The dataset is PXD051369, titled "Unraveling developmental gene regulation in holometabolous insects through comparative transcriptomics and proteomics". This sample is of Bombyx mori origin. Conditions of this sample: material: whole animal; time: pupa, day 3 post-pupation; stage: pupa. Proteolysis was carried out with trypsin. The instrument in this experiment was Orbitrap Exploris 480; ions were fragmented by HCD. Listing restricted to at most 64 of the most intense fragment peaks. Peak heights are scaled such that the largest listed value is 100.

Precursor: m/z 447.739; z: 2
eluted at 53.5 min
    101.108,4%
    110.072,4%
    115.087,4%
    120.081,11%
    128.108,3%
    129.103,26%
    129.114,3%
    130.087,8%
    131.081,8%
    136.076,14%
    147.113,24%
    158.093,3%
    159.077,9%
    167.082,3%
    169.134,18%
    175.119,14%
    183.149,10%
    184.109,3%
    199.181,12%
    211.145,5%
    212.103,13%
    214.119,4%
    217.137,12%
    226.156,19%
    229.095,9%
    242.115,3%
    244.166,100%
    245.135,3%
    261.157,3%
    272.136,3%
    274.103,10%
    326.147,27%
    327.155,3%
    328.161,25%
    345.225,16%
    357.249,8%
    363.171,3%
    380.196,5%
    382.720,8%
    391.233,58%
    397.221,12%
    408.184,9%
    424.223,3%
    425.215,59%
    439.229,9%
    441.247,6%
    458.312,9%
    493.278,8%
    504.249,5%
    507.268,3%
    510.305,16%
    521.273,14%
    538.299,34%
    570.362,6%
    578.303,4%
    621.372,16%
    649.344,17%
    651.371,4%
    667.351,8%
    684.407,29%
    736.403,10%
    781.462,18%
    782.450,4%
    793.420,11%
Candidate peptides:
  TGDYIGLR, 99%
PTMs: none
Matched intensity: 17%
Bond coverage: 6 of 7
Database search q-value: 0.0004
Order taken from the database: G6-L7
Explained peaks: immonium R (129.114); a2+ (131.081); immonium Y (136.076); y1-NH3+ (158.093); b2+ (159.077); y1+ (175.119); b3+ (274.103); y3+ (345.225); y7++ (397.221); parent-NH3++ (439.229); y4+ (458.312); y5+ (621.372); y6+ (736.403); y7+ (793.420)
Further peaks fit a co-eluting peptide: LPNNVIPK [z=2] - y1+ (147.113); b2+ (211.145); y2+ (244.166); y3+ (357.249); b5+ (538.299); y5+ (570.362); y6+ (684.407); y7+ (781.462)